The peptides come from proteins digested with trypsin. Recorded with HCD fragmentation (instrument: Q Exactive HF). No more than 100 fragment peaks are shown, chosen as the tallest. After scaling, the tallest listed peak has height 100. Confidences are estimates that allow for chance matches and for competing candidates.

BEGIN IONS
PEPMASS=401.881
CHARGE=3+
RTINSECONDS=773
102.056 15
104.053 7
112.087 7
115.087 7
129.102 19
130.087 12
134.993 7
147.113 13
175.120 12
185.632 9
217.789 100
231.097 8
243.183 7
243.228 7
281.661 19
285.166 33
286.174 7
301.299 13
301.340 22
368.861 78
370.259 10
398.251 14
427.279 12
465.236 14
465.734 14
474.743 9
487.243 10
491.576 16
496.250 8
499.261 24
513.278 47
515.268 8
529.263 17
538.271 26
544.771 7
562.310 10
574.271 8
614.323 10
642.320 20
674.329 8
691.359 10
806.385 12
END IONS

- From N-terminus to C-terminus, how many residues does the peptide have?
  9 residues in total.

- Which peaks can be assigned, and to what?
  b4 513.278, b2 285.166, b5 642.320, y1-H2O 129.102, y4++ 281.661, b8++ 529.263, immonium E 102.056, b7++ iso1 465.734, b3 398.251, b7++ 465.236, y1 147.113, y6 806.385, y1-NH3 130.087, a5 614.323, a3 370.259, y4 562.310, y5 691.359, b4-NH3 496.250, y8-H2O++ 515.268, y5-NH3 674.329, immonium R-NH3 112.087, immonium M 104.053

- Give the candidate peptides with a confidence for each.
  RQLDEMRQK
Confidence: confident